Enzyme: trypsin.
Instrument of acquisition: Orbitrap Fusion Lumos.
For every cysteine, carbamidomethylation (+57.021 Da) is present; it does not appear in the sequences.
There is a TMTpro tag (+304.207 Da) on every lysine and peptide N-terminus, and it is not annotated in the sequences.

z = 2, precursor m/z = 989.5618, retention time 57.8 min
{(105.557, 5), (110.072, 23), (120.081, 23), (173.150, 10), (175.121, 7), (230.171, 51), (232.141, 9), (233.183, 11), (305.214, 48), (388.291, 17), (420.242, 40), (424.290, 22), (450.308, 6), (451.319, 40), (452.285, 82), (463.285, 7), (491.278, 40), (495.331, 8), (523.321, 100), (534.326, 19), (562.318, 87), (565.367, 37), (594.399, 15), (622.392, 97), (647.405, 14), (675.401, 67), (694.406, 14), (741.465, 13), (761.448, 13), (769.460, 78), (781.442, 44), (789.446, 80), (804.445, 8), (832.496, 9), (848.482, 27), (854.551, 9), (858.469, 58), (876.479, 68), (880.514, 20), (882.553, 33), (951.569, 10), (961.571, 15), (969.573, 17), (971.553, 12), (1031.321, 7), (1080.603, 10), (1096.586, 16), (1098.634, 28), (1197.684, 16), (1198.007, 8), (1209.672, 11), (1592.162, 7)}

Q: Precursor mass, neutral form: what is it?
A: 1977.109 Da, where the mass equals 2 times (m/z − 1.00728).

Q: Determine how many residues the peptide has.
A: Number of residues: 12.

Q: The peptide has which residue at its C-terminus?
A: It is lysine (K).

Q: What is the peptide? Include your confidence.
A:
#1 FAVFLSEVSENK (secure, 99%)

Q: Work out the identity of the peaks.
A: imm. F 120.081, intact tag 305.214, a1 424.290, y1 451.319, b1 452.285, a2 495.331, b2 523.321, y2 565.367, a3 594.399, b3 622.392, y3 694.406, a4 741.465, b4 769.460, y4 781.442, a5 854.551, y5 880.514, b5 882.553, b6-H2O 951.569, b6 969.573, b7-H2O 1080.603, y7 1096.586, b7 1098.634, b8 1197.684, y8 1209.672

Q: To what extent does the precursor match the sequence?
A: Error in ppm: +1.1 (calculated m/z 989.5607).

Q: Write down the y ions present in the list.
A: y1, y2, y3, y4, y5, y7 and y8.

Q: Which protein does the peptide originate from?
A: Volume-regulated anion channel subunit LRRC8A (Lrrc8a, Q80WG5), residues 390 to 401; it is shared, with other genes numbering 1.

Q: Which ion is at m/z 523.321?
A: Peak m/z 523.321 -> b2: the first 2 residues (FA), charge 1+.